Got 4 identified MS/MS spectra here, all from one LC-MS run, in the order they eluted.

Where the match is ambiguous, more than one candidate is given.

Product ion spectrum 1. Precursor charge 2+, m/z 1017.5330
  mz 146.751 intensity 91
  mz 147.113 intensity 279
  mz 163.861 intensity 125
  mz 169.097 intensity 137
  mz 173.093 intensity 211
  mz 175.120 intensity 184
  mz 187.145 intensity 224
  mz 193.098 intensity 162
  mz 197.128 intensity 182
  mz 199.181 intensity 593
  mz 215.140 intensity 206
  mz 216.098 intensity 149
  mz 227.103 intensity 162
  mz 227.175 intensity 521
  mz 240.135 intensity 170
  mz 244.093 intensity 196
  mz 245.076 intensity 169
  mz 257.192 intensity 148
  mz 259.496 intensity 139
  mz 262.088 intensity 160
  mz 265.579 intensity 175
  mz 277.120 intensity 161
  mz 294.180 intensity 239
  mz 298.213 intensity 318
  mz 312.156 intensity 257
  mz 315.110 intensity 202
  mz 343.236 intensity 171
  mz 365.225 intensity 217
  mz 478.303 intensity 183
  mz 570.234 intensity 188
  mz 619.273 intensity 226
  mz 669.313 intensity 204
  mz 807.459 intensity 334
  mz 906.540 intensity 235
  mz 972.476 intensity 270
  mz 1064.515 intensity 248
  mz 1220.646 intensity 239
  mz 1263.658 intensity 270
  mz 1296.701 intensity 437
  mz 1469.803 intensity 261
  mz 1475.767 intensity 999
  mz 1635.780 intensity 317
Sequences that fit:
1. LIATC[Carbamidomethyl]PDEDLVSELLAFK	very high
Explained peaks:
  mz 146.751 intensity 91 (unknown)
  mz 147.113 intensity 279 (y1)
  mz 163.861 intensity 125 (unknown)
  mz 169.097 intensity 137 (unknown)
  mz 173.093 intensity 211 (internal-AT)
  mz 175.120 intensity 184 (unknown)
  mz 187.145 intensity 224 (unknown)
  mz 193.098 intensity 162 (unknown)
  mz 197.128 intensity 182 (unknown)
  mz 199.181 intensity 593 (a2)
  mz 215.140 intensity 206 (unknown)
  mz 216.098 intensity 149 (unknown)
  mz 227.103 intensity 162 (unknown)
  mz 227.175 intensity 521 (b2)
  mz 240.135 intensity 170 (unknown)
  mz 244.093 intensity 196 (unknown)
  mz 245.076 intensity 169 (internal-DE)
  mz 257.192 intensity 148 (unknown)
  mz 259.496 intensity 139 (unknown)
  mz 262.088 intensity 160 (internal-TC[Carbamidomethyl])
  mz 265.579 intensity 175 (unknown)
  mz 277.120 intensity 161 (unknown)
  mz 294.180 intensity 239 (y2)
  mz 298.213 intensity 318 (b3)
  mz 312.156 intensity 257 (unknown)
  mz 315.110 intensity 202 (unknown)
  mz 343.236 intensity 171 (unknown)
  mz 365.225 intensity 217 (y3)
  mz 478.303 intensity 183 (y4)
  mz 570.234 intensity 188 (unknown)
  mz 619.273 intensity 226 (unknown)
  mz 669.313 intensity 204 (internal-PDEDLV)
  mz 807.459 intensity 334 (y7)
  mz 906.540 intensity 235 (y8)
  mz 972.476 intensity 270 (unknown)
  mz 1064.515 intensity 248 (unknown)
  mz 1220.646 intensity 239 (unknown)
  mz 1263.658 intensity 270 (unknown)
  mz 1296.701 intensity 437 (unknown)
  mz 1469.803 intensity 261 (unknown)
  mz 1475.767 intensity 999 (y13)
  mz 1635.780 intensity 317 (y14)

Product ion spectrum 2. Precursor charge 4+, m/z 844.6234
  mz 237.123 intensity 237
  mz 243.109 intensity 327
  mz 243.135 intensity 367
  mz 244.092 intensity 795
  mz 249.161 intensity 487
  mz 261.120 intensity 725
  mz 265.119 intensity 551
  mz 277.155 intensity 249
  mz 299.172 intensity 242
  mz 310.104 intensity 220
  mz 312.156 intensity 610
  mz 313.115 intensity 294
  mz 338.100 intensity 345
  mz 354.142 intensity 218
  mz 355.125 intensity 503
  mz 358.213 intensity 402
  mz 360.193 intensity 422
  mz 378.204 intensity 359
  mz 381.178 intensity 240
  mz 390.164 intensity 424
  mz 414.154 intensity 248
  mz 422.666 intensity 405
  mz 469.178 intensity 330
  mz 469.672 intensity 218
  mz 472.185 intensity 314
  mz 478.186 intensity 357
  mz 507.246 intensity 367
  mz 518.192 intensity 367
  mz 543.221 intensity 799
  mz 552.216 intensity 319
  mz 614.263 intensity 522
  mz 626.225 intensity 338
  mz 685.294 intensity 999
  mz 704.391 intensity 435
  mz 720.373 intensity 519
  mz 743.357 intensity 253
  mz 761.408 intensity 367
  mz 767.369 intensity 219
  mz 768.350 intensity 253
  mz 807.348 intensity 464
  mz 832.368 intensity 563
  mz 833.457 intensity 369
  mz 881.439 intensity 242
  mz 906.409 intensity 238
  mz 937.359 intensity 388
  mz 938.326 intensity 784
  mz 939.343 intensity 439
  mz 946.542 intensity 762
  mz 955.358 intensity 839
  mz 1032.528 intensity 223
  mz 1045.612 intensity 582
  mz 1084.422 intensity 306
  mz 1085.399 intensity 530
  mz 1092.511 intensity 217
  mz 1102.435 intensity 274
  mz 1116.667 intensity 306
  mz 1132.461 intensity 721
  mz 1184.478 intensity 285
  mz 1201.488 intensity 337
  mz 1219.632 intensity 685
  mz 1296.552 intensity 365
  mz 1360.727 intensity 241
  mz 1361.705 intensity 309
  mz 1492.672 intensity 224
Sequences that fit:
1. QSSC[Carbamidomethyl]YSNQFVPVDC[Carbamidomethyl]AAAFGNEYITYIENQ	high
Explained peaks:
  mz 237.123 intensity 237 (unknown)
  mz 243.109 intensity 327 (y2-H2O)
  mz 243.135 intensity 367 (unknown)
  mz 244.092 intensity 795 (y2-NH3)
  mz 249.161 intensity 487 (unknown)
  mz 261.120 intensity 725 (y2)
  mz 265.119 intensity 551 (unknown)
  mz 277.155 intensity 249 (unknown)
  mz 299.172 intensity 242 (unknown)
  mz 310.104 intensity 220 (unknown)
  mz 312.156 intensity 610 (internal-PVD)
  mz 313.115 intensity 294 (unknown)
  mz 338.100 intensity 345 (unknown)
  mz 354.142 intensity 218 (unknown)
  mz 355.125 intensity 503 (unknown)
  mz 358.213 intensity 402 (unknown)
  mz 360.193 intensity 422 (internal-YIT-H2O)
  mz 378.204 intensity 359 (internal-YIT)
  mz 381.178 intensity 240 (unknown)
  mz 390.164 intensity 424 (y3)
  mz 414.154 intensity 248 (unknown)
  mz 422.666 intensity 405 (unknown)
  mz 469.178 intensity 330 (unknown)
  mz 469.672 intensity 218 (unknown)
  mz 472.185 intensity 314 (internal-PVDC[Carbamidomethyl])
  mz 478.186 intensity 357 (unknown)
  mz 507.246 intensity 367 (internal-EYIT)
  mz 518.192 intensity 367 (unknown)
  mz 543.221 intensity 799 (internal-PVDC[Carbamidomethyl]A)
  mz 552.216 intensity 319 (unknown)
  mz 614.263 intensity 522 (internal-PVDC[Carbamidomethyl]AA)
  mz 626.225 intensity 338 (b5)
  mz 685.294 intensity 999 (unknown)
  mz 704.391 intensity 435 (unknown)
  mz 720.373 intensity 519 (unknown)
  mz 743.357 intensity 253 (unknown)
  mz 761.408 intensity 367 (unknown)
  mz 767.369 intensity 219 (y6)
  mz 768.350 intensity 253 (unknown)
  mz 807.348 intensity 464 (unknown)
  mz 832.368 intensity 563 (unknown)
  mz 833.457 intensity 369 (unknown)
  mz 881.439 intensity 242 (unknown)
  mz 906.409 intensity 238 (unknown)
  mz 937.359 intensity 388 (b8-H2O)
  mz 938.326 intensity 784 (b8-NH3)
  mz 939.343 intensity 439 (unknown)
  mz 946.542 intensity 762 (unknown)
  mz 955.358 intensity 839 (b8)
  mz 1032.528 intensity 223 (unknown)
  mz 1045.612 intensity 582 (unknown)
  mz 1084.422 intensity 306 (b9-H2O)
  mz 1085.399 intensity 530 (b9-NH3)
  mz 1092.511 intensity 217 (unknown)
  mz 1102.435 intensity 274 (b9)
  mz 1116.667 intensity 306 (unknown)
  mz 1132.461 intensity 721 (unknown)
  mz 1184.478 intensity 285 (b10-NH3)
  mz 1201.488 intensity 337 (b10)
  mz 1219.632 intensity 685 (unknown)
  mz 1296.552 intensity 365 (unknown)
  mz 1360.727 intensity 241 (unknown)
  mz 1361.705 intensity 309 (unknown)
  mz 1492.672 intensity 224 (unknown)

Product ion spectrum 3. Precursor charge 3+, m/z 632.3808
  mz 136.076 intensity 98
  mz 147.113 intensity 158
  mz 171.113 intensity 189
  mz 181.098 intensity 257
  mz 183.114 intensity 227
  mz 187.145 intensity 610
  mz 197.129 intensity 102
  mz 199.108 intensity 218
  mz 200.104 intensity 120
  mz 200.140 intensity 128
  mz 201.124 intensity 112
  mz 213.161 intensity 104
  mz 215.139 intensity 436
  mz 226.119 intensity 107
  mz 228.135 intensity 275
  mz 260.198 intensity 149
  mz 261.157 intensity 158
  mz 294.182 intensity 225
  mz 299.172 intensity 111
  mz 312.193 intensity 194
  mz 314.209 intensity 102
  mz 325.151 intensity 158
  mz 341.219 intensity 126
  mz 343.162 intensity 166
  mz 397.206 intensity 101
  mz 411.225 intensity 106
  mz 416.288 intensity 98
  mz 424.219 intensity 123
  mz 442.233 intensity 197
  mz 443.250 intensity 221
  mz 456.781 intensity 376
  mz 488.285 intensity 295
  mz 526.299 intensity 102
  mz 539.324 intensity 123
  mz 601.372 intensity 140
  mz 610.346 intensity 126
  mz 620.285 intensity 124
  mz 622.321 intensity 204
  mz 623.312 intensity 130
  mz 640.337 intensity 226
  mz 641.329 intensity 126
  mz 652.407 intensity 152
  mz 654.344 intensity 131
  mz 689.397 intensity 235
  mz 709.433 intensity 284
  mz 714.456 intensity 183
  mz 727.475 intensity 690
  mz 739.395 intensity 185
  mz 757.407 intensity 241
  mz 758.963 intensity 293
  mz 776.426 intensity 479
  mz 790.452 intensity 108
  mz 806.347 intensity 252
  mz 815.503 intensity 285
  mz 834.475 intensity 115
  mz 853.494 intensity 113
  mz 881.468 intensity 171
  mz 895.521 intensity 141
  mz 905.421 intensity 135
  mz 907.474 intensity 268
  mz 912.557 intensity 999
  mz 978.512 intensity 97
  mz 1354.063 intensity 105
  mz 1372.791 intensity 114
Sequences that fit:
1. TLVELNSIIPTLLNLNK	very high
Explained peaks:
  mz 136.076 intensity 98 (unknown)
  mz 147.113 intensity 158 (y1)
  mz 171.113 intensity 189 (unknown)
  mz 181.098 intensity 257 (unknown)
  mz 183.114 intensity 227 (unknown)
  mz 187.145 intensity 610 (a2)
  mz 197.129 intensity 102 (b2-H2O)
  mz 199.108 intensity 218 (unknown)
  mz 200.104 intensity 120 (unknown)
  mz 200.140 intensity 128 (unknown)
  mz 201.124 intensity 112 (unknown)
  mz 213.161 intensity 104 (unknown)
  mz 215.139 intensity 436 (b2)
  mz 226.119 intensity 107 (unknown)
  mz 228.135 intensity 275 (unknown)
  mz 260.198 intensity 149 (unknown)
  mz 261.157 intensity 158 (y2)
  mz 294.182 intensity 225 (internal-IPT-H2O)
  mz 299.172 intensity 111 (unknown)
  mz 312.193 intensity 194 (internal-IPT)
  mz 314.209 intensity 102 (b3)
  mz 325.151 intensity 158 (unknown)
  mz 341.219 intensity 126 (internal-LLN)
  mz 343.162 intensity 166 (unknown)
  mz 397.206 intensity 101 (unknown)
  mz 411.225 intensity 106 (unknown)
  mz 416.288 intensity 98 (unknown)
  mz 424.219 intensity 123 (unknown)
  mz 442.233 intensity 197 (unknown)
  mz 443.250 intensity 221 (b4)
  mz 456.781 intensity 376 (y8²⁺)
  mz 488.285 intensity 295 (y4)
  mz 526.299 intensity 102 (unknown)
  mz 539.324 intensity 123 (internal-PTLLN)
  mz 601.372 intensity 140 (y5)
  mz 610.346 intensity 126 (unknown)
  mz 620.285 intensity 124 (unknown)
  mz 622.321 intensity 204 (unknown)
  mz 623.312 intensity 130 (unknown)
  mz 640.337 intensity 226 (unknown)
  mz 641.329 intensity 126 (unknown)
  mz 652.407 intensity 152 (internal-PTLLNL)
  mz 654.344 intensity 131 (unknown)
  mz 689.397 intensity 235 (unknown)
  mz 709.433 intensity 284 (unknown)
  mz 714.456 intensity 183 (y6)
  mz 727.475 intensity 690 (unknown)
  mz 739.395 intensity 185 (b7-H2O)
  mz 757.407 intensity 241 (b7)
  mz 758.963 intensity 293 (unknown)
  mz 776.426 intensity 479 (unknown)
  mz 790.452 intensity 108 (unknown)
  mz 806.347 intensity 252 (unknown)
  mz 815.503 intensity 285 (y7)
  mz 834.475 intensity 115 (unknown)
  mz 853.494 intensity 113 (unknown)
  mz 881.468 intensity 171 (unknown)
  mz 895.521 intensity 141 (y8-NH3)
  mz 905.421 intensity 135 (unknown)
  mz 907.474 intensity 268 (unknown)
  mz 912.557 intensity 999 (y8)
  mz 978.512 intensity 97 (unknown)
  mz 1354.063 intensity 105 (unknown)
  mz 1372.791 intensity 114 (unknown)

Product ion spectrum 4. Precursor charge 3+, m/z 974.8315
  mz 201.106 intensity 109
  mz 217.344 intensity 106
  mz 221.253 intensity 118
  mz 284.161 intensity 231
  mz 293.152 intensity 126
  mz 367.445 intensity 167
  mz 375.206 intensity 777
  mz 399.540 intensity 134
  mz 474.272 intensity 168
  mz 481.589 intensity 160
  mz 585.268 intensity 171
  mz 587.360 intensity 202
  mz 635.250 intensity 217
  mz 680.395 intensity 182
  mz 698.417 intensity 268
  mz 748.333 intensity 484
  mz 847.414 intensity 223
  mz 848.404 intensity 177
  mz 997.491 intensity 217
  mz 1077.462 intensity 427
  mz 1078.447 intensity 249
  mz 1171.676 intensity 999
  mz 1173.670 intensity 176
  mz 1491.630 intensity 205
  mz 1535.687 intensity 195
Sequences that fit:
1. YPNEMIVDDIDDAFLPSVTSLLVPMK	high
Explained peaks:
  mz 201.106 intensity 109 (unknown)
  mz 217.344 intensity 106 (unknown)
  mz 221.253 intensity 118 (unknown)
  mz 284.161 intensity 231 (internal-PSV)
  mz 293.152 intensity 126 (unknown)
  mz 367.445 intensity 167 (unknown)
  mz 375.206 intensity 777 (y3)
  mz 399.540 intensity 134 (unknown)
  mz 474.272 intensity 168 (y4)
  mz 481.589 intensity 160 (unknown)
  mz 585.268 intensity 171 (internal-PNEMI)
  mz 587.360 intensity 202 (y5)
  mz 635.250 intensity 217 (b5)
  mz 680.395 intensity 182 (unknown)
  mz 698.417 intensity 268 (unknown)
  mz 748.333 intensity 484 (b6)
  mz 847.414 intensity 223 (unknown)
  mz 848.404 intensity 177 (unknown)
  mz 997.491 intensity 217 (unknown)
  mz 1077.462 intensity 427 (b9)
  mz 1078.447 intensity 249 (unknown)
  mz 1171.676 intensity 999 (y11)
  mz 1173.670 intensity 176 (unknown)
  mz 1491.630 intensity 205 (b13)
  mz 1535.687 intensity 195 (unknown)

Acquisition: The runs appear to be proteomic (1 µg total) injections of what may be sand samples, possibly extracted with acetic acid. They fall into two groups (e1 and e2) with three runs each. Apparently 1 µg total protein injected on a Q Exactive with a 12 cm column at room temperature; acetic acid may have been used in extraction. The proteins underwent trypsin digestion. Fragment ions were generated by HCD.